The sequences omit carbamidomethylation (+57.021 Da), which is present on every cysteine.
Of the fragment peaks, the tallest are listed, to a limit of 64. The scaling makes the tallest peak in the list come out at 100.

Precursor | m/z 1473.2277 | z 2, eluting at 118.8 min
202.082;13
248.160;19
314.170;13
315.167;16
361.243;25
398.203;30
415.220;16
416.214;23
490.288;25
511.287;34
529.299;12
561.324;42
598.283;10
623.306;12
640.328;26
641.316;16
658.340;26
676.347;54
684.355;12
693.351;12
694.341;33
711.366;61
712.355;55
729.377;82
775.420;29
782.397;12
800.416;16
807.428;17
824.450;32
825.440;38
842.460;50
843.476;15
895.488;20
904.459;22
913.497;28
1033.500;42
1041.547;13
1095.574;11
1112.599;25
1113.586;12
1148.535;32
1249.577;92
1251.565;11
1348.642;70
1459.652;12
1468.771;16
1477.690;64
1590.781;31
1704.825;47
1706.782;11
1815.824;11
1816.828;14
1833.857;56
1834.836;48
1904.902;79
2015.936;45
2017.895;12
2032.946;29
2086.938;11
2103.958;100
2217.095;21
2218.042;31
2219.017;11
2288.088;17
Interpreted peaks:
- 248.16: y2
- 361.24: y3
- 490.29: y4
- 561.32: y5
- 676.35: y6
- 775.42: y7
- 904.46: y8
- 1033.50: y9
- 1148.54: y10
- 1249.58: y11
- 1348.64: y12
- 1477.69: y13
- 1590.78: y14
- 1704.83: y15
- 1833.86: y16
- 1904.90: y17
- 2032.95: y18
- 2217.10: y20
- 2288.09: y21
- 202.08: b2
- 315.17: b3
- 416.21: b4
- 529.30: b5
- 658.34: b6
- 729.38: b7
- 842.46: b8
- 913.50: b9
- 1041.55: b10
- 1112.60: b11
- 1468.77: b14
- 1815.82: y16-H2O
- 1816.83: y16-NH3
- 2015.94: y18-NH3
- 2086.94: y19-NH3
- 398.20: b4-H2O
- 511.29: b5-H2O
- 640.33: b6-H2O
- 641.32: b6-NH3
- 711.37: b7-H2O
- 712.36: b7-NH3
- 824.45: b8-H2O
- 825.44: b8-NH3
- 895.49: b9-H2O
- 1095.57: b11-NH3
- 314.17: internal LEA
- 415.22: internal TLEA
Proposed peptide: SNLTLEAIAQAENLEVTDEEVDAELTK
Certainty: secure, 99%
Modified residues: none | Precursor error: +0.3 ppm | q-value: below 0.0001 | Source protein: Trigger factor (tig, A0ABM5LZT8) | Position in protein: 359-385 | Taxon: Bacillus atrophaeus | Measured neutral mass: 2944.441 Da | Residues whose order the peaks leave open: S1-N2, T26-K27

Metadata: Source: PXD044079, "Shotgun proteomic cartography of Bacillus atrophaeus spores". The sample is from Bacillus atrophaeus ATCC 9372. The sample: strain: ATCC 9372; material: spores; extract: SDS-PAGE single band, trypsin digest. Proteins were cut into peptides with trypsin. Measured on Q Exactive HF.